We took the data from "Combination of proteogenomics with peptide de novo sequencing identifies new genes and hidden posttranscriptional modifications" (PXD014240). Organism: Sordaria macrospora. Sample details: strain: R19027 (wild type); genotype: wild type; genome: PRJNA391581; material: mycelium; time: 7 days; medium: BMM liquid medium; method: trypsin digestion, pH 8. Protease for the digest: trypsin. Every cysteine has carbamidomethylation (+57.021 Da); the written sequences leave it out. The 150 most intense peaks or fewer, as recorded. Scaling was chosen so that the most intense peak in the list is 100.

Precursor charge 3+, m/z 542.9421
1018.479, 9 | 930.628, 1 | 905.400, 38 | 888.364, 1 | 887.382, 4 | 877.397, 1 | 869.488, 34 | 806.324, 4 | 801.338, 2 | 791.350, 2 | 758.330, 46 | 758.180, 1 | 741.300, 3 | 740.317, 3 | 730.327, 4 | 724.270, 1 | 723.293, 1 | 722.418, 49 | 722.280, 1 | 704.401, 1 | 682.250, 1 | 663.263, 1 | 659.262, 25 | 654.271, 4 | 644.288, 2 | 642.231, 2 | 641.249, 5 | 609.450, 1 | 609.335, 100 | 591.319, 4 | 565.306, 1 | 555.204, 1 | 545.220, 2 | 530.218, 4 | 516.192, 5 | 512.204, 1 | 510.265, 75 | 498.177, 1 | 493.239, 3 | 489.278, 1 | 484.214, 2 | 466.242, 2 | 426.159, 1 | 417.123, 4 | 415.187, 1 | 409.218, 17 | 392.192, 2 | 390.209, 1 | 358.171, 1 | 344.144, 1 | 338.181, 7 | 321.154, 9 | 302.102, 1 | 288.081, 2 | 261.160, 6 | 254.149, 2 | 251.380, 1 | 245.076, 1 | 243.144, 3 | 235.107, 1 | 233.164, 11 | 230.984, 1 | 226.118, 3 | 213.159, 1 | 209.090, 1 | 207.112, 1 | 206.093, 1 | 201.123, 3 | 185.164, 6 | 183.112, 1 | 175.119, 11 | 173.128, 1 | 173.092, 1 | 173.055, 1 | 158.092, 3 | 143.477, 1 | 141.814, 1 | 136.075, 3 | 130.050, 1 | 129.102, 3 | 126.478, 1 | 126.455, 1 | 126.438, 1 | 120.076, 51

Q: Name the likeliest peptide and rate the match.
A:
1. NKDGDEVFIVTAYR (prob. 98%)

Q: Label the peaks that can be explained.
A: y1 at 175.119, y2 at 338.181, y3 at 409.218, y4 at 510.265, y5 at 609.335, y6 at 722.418, y7 at 869.488, b2 at 243.144, b3 at 358.171, b5 at 530.218, b6 at 659.262, b7 at 758.330, b8 at 905.400, b9 at 1018.479, y1-NH3 at 158.092, y2-NH3 at 321.154, y3-NH3 at 392.192, y4-NH3 at 493.239, y5-H2O at 591.319, y6-H2O at 704.401, b2-NH3 at 226.118, b5-H2O at 512.204, b6-H2O at 641.249, b6-NH3 at 642.231, b7-H2O at 740.317, b7-NH3 at 741.300, b8-H2O at 887.382, b8-NH3 at 888.364, a8 at 877.397, int(DG) at 173.055, int(TA) at 173.092, int(VT-CO) at 173.128, int(VT-H2O) at 183.112, int(IV-CO) at 185.164, int(VT) at 201.123, int(AY-CO) at 207.112, int(IV) at 213.159, int(FI-CO) at 233.164, int(AY) at 235.107, int(DE) at 245.076, int(FI) at 261.160, int(DGD) at 288.081, int(DEV) at 344.144, int(DGDE) at 417.123, immonium Y at 136.075

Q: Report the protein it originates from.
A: 5'-nucleotidase (SMACR_07282, A0A8S8ZLE5), residues 326 to 339.

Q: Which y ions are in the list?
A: y1, y2, y3, y4, y5, y6 and y7.

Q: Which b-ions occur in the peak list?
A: b2, b3, b5, b6, b7, b8 and b9.